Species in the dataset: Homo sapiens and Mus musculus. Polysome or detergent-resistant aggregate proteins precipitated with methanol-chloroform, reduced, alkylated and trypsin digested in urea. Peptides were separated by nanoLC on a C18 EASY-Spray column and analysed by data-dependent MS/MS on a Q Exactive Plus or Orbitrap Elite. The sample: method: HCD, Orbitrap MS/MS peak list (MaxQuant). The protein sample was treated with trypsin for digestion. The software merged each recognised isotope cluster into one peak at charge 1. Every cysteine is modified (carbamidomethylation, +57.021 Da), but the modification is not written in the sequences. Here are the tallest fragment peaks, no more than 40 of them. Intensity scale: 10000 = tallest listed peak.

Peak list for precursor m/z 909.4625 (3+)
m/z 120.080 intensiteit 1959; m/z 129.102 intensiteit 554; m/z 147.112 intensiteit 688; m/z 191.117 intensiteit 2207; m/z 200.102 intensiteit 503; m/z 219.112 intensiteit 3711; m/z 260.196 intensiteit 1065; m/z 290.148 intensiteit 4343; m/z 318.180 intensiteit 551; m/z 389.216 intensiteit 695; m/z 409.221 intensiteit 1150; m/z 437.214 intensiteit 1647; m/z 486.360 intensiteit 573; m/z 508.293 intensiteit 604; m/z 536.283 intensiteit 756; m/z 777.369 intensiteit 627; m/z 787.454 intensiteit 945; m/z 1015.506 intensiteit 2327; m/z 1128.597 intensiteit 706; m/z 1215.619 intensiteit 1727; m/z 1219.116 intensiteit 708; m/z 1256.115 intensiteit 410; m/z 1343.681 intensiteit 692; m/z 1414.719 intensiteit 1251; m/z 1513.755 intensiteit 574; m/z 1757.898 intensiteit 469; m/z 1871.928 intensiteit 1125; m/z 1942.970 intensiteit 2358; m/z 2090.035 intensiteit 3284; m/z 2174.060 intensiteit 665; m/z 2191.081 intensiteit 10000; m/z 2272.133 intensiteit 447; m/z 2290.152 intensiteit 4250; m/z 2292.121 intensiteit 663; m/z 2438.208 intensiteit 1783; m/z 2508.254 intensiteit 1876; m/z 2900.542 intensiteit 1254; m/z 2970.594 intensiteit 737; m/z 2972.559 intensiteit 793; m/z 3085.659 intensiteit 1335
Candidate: unassigned
Measured neutral mass: 2725.366 Da